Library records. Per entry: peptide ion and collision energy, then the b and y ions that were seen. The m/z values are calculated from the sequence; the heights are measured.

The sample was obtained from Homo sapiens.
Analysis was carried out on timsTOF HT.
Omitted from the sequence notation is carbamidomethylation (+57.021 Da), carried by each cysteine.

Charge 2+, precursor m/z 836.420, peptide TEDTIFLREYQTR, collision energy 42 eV
346.124 541 b_3
447.172 572 b_4
560.256 822 b_5
567.289 510 y_4
696.331 572 y_5
976.510 343 b_8
1105.552 999 b_9
1112.585 312 y_8

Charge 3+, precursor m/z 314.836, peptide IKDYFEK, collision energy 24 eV
276.155 895 y_2
415.208 999 y_6^2+
423.224 954 y_3
586.287 805 y_4
701.314 686 y_5

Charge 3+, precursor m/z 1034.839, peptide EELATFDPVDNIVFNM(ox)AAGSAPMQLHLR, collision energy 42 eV
259.092 526 b_2
372.177 795 b_3
425.262 275 y_3
443.214 999 b_4
447.753 502 y_7^2+
483.271 257 y_8^2+
526.787 637 y_9^2+
538.346 292 y_4
544.261 427 b_5
555.298 526 y_10^2+
590.816 573 y_11^2+
626.335 853 y_12^2+
666.405 240 y_5
691.330 473 b_6
699.853 280 y_13^2+
756.874 502 y_14^2+
797.445 269 y_6
806.357 374 b_7
830.408 444 y_15^2+
879.943 286 y_16^2+
894.498 391 y_7
903.409 298 b_8
965.535 263 y_8
993.506 240 y_18^2+
1051.020 169 y_19^2+
1052.567 251 y_9
1100.554 321 y_20^2+
1109.588 234 y_10
1149.080 199 y_21^2+
1180.625 269 y_11
1206.594 730 y_22^2+
1251.663 362 y_12
1280.128 596 y_23^2+
1330.652 642 y_24^2+
1366.170 800 y_25^2+
1398.698 280 y_13
1422.712 234 y_26^2+
1443.700 339 b_13

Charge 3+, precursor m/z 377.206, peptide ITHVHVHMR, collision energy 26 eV
306.159 309 y_2
340.176 342 y_5^2+
352.198 387 b_3
389.711 438 y_6^2+
443.218 297 y_3
451.266 354 b_4
458.240 702 y_7^2+
508.764 702 y_8^2+
542.287 509 y_4
679.346 999 y_5
778.414 554 y_6